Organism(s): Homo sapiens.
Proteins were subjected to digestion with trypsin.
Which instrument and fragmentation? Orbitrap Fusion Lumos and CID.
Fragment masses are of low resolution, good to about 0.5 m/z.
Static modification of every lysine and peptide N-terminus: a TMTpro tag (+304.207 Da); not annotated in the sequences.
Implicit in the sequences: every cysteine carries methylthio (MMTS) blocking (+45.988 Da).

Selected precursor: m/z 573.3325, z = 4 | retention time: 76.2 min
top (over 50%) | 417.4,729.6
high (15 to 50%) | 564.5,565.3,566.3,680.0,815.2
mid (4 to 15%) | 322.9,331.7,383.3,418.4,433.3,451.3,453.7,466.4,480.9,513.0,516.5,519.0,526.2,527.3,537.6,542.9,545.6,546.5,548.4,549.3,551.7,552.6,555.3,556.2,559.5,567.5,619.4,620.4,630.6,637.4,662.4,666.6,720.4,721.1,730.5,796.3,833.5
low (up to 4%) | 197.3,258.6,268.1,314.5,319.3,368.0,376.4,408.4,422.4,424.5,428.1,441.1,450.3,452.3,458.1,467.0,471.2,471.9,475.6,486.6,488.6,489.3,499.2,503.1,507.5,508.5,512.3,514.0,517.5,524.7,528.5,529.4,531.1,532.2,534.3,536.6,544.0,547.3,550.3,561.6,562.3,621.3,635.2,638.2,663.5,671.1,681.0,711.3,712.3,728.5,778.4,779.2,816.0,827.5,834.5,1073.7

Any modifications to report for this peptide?
Negative.

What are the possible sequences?
QTQPTVNWVVPVADK 99%

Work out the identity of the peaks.
331.7: b3 2+, 417.4: y5 2+, 451.3: y1, 452.3: y1 13C, 534.3: b2, 548.4: y2-H2O, 549.3: y2-NH3, 550.3: y2-NH3 13C, 566.3: y2, 567.5: y2 13C, 619.4: y3-H2O, 630.6: b8 2+, 637.4: y3, 638.2: y3 13C, 662.4: b3, 663.5: b3 13C, 680.0: b9 2+, 720.4: b10-H2O 2+, 729.6: b10 2+, 815.2: y12 2+, 833.5: y5, 834.5: y5 13C